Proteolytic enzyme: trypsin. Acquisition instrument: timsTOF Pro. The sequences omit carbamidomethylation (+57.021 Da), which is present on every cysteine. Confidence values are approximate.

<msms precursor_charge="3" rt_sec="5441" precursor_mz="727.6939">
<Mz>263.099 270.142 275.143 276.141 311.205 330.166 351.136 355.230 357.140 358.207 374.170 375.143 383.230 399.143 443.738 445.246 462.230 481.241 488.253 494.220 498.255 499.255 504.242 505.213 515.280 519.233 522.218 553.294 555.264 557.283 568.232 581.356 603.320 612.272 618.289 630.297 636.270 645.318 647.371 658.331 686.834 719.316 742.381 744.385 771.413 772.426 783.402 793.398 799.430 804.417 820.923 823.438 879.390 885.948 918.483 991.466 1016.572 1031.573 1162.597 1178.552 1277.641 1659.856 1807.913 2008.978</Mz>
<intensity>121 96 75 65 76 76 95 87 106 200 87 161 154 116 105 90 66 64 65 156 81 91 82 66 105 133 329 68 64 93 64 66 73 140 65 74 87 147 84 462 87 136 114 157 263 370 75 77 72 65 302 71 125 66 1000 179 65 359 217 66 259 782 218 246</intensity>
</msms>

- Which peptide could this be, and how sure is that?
  TASDFPATLDMIFITCHLK
Probability: 99%

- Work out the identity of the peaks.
  263.099 -> DF internal; 270.142 -> PAT internal; 330.166 -> TLD internal; 357.140 -> b4-H2O; 383.230 -> PATL internal; 399.143 -> TCH internal; 494.220 -> a5; 498.255 -> PATLD internal; 522.218 -> b5; 557.283 -> y4; 658.331 -> y5; 771.413 -> y6; 918.483 -> y7; 1031.573 -> y8; 1162.597 -> y9; 1277.641 -> y10; 1659.856 -> y14; 2008.978 -> y17

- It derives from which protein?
  Zona pellucida sperm-binding protein 3 (LOC100380781, A0A1S3KPB9, Salmo salar), residues 347 to 365.

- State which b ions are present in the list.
  b5.

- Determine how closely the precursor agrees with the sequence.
  With a calculated m/z of 727.6955, the error comes to -2.2 ppm.

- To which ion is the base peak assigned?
  m/z 918.483 corresponds to y7, i.e. the last 7 residues (FITCHLK), charge 1+.